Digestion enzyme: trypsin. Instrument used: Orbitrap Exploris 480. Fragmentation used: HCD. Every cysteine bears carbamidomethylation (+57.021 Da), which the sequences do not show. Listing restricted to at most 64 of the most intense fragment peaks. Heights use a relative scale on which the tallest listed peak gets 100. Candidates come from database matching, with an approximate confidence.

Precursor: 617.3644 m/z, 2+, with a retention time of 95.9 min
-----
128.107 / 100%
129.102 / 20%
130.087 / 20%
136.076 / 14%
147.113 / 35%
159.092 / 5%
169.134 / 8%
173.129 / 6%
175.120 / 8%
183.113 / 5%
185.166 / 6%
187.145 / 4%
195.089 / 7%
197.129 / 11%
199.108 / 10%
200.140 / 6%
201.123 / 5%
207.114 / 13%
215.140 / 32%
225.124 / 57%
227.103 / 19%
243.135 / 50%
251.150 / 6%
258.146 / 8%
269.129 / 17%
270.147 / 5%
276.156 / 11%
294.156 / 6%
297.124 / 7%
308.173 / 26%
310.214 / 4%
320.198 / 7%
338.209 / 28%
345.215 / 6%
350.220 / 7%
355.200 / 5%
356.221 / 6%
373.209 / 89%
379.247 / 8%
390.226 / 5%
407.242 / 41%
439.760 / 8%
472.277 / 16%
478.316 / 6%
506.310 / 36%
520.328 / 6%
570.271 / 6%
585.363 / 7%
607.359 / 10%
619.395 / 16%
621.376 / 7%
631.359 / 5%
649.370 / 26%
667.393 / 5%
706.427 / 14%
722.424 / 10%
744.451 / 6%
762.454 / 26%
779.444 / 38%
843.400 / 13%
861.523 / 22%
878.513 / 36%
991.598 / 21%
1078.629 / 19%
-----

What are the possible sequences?
(ac)-LSIVGHLVPEK
Reliability: 0.85
Lower-ranked matches: none in contention

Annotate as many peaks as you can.
a1	128.107
y1-H2O	129.102
y1-NH3	130.087
y1	147.113
int. VP-CO	169.134
int. SI-CO	173.129
int. SI-H2O	183.113
int. GH	195.089
int. VP	197.129
int. PE-CO	199.108
int. SI	201.123
a2	215.140
b2-H2O	225.124
int. PE	227.103
b2	243.135
int. HL	251.150
y2-H2O	258.146
y2	276.156
int. VGH	294.156
int. GHL	308.173
int. LVP	310.214
b3-H2O	338.209
int. HLV	350.220
y3-H2O	355.200
b3	356.221
y3	373.209
y7²⁺	390.226
int. IVGH	407.242
y8²⁺	439.760
y4	472.277
y5	585.363
a6	621.376
b6-H2O	631.359
b6	649.370
y6	722.424
b7	762.454
y7	779.444
b8	861.523
y8	878.513
y9	991.598
y10	1078.629